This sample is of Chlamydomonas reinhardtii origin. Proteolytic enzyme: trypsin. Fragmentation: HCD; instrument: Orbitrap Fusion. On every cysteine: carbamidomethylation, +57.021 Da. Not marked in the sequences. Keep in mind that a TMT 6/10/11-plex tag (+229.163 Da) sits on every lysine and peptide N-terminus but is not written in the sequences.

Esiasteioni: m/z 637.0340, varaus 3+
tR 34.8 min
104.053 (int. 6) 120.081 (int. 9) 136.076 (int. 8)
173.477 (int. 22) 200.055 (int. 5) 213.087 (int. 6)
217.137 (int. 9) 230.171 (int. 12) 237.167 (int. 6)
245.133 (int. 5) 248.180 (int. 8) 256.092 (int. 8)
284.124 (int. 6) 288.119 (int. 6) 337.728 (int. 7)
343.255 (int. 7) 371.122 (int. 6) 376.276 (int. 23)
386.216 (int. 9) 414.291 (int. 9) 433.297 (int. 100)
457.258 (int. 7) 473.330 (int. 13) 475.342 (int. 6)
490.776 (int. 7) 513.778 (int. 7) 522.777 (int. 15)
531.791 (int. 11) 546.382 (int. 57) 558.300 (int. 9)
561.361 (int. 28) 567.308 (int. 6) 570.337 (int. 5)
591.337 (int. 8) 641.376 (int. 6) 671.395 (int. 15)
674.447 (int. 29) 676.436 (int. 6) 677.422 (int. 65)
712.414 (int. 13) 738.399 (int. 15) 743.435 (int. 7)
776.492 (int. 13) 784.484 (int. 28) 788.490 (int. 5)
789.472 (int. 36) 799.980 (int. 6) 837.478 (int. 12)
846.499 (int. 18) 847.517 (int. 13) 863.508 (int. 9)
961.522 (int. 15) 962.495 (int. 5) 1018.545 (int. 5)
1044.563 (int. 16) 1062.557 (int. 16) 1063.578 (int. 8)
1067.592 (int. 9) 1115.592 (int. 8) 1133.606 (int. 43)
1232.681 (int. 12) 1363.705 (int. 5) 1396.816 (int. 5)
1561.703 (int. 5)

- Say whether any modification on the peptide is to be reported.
  Yes: deamidation on N7.

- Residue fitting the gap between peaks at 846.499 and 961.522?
  Between the peaks lies a gap of 115.023, matching asparagine (N) with deamidation, for which the residue mass is 115.027.

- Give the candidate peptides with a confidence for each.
  1. IAFLDGN(deam)TAVMLGK	secure, 99%

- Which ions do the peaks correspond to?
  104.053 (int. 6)[imm. M] 120.081 (int. 9)[imm. F] 136.076 (int. 8)[unknown]
173.477 (int. 22)[unknown] 200.055 (int. 5)[unknown] 213.087 (int. 6)[unknown]
217.137 (int. 9)[int(ML-CO)] 230.171 (int. 12)[cleaved tag] 237.167 (int. 6)[unknown]
245.133 (int. 5)[int(ML)] 248.180 (int. 8)[unknown] 256.092 (int. 8)[unknown]
284.124 (int. 6)[unknown] 288.119 (int. 6)[int(N(deam)TA)] 337.728 (int. 7)[unknown]
343.255 (int. 7)[b1] 371.122 (int. 6)[unknown] 376.276 (int. 23)[y1]
386.216 (int. 9)[unknown] 414.291 (int. 9)[b2] 433.297 (int. 100)[y2]
457.258 (int. 7)[unknown] 473.330 (int. 13)[unknown] 475.342 (int. 6)[unknown]
490.776 (int. 7)[unknown] 513.778 (int. 7)[unknown] 522.777 (int. 15)[unknown]
531.791 (int. 11)[unknown] 546.382 (int. 57)[y3] 558.300 (int. 9)[unknown]
561.361 (int. 28)[b3] 567.308 (int. 6)[unknown] 570.337 (int. 5)[unknown]
591.337 (int. 8)[unknown] 641.376 (int. 6)[unknown] 671.395 (int. 15)[unknown]
674.447 (int. 29)[b4] 676.436 (int. 6)[unknown] 677.422 (int. 65)[y4]
712.414 (int. 13)[unknown] 738.399 (int. 15)[unknown] 743.435 (int. 7)[unknown]
776.492 (int. 13)[y5] 784.484 (int. 28)[unknown] 788.490 (int. 5)[unknown]
789.472 (int. 36)[b5] 799.980 (int. 6)[unknown] 837.478 (int. 12)[unknown]
846.499 (int. 18)[b6] 847.517 (int. 13)[unknown] 863.508 (int. 9)[unknown]
961.522 (int. 15)[b7] 962.495 (int. 5)[unknown] 1018.545 (int. 5)[unknown]
1044.563 (int. 16)[b8-H2O] 1062.557 (int. 16)[unknown] 1063.578 (int. 8)[unknown]
1067.592 (int. 9)[unknown] 1115.592 (int. 8)[b9-H2O] 1133.606 (int. 43)[b9]
1232.681 (int. 12)[b10] 1363.705 (int. 5)[b11] 1396.816 (int. 5)[unknown]
1561.703 (int. 5)[unknown]

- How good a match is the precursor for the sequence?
  The theoretical value, m/z 637.0338, yields a relative error of +0.3 ppm.